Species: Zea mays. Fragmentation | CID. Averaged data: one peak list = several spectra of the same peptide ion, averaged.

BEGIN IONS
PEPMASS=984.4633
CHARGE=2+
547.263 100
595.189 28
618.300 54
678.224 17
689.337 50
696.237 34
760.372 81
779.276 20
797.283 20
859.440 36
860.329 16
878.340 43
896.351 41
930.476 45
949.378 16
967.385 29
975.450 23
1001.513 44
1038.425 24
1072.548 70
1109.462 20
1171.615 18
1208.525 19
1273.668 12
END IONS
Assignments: 547.263 (y5), 760.372 (y8), 1072.548 (y12), 618.300 (y6), 689.337 (y7), 930.476 (y10), 1001.513 (y11), 878.340 (b9-H2O), 896.351 (b9), 859.440 (y9), 696.237 (b7), 967.385 (b10), 595.189 (b6), 1038.425 (b11), 975.450 (precursor-H2O^2), 779.276 (b8-H2O), 1109.462 (b12), 797.283 (b8), 1208.525 (b13), 1171.615 (y13), 678.224 (b7-H2O), 949.378 (b10-H2O)
Putative IDs:
#1 DGSGDYTTVAAAVAAAPTN(+0.98)SK [0.99]
Modified residues: deamidation on N19; Calculated monoisotopic mass: 1966.9120 Da; Share of listed intensity explained: 97%; Cleavages seen: 11 of 20; Residues the ladder does not order: D1-Y6, P17-K21